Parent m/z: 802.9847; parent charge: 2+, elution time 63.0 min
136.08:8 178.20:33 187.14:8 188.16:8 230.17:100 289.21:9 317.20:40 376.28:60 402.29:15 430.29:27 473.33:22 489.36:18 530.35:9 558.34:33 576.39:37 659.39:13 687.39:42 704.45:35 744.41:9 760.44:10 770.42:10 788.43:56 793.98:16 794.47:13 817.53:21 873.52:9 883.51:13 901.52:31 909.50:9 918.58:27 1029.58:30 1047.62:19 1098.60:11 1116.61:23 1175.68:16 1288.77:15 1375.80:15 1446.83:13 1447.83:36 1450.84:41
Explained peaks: 376.28 [y1]; 489.36 [y2]; 576.39 [y3]; 704.45 [y4]; 817.53 [y5]; 918.58 [y6]; 1047.62 [y7]; 1175.68 [y8]; 1288.77 [y9]; 317.20 [b1]; 430.29 [b2]; 558.34 [b3]; 687.39 [b4]; 788.43 [b5]; 901.52 [b6]; 1029.58 [b7]; 1116.61 [b8]; 770.42 [b5-H2O]; 883.51 [b6-H2O]; 1098.60 [b8-H2O]; 289.21 [a1]; 402.29 [a2]; 530.35 [a3]; 659.39 [a4]; 760.44 [a5]; 873.52 [a6]; 793.98 [precursor-H2O²⁺]; 794.47 [precursor-NH3²⁺]; 230.17 [intact tag]
Top hit: (+229.16)-SLQETIQSLK(+229.16) (very strong, 99%)
PTMs: a TMT 6/10/11-plex tag on the N-terminus and a TMT 6/10/11-plex tag on K10
Chemical formula: C65[13C]8H127N15[15N]2O22
Theoretical neutral mass: 1603.9551 Da
Mass error: -0.1 ppm
Matched intensity: 79%
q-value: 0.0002
Organism: Mus musculus

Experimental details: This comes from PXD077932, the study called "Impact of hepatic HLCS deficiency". Taxonomy: Mus musculus. Proteins were proteolysed with trypsin. Spectra from Orbitrap Fusion Lumos, fragmentation method HCD.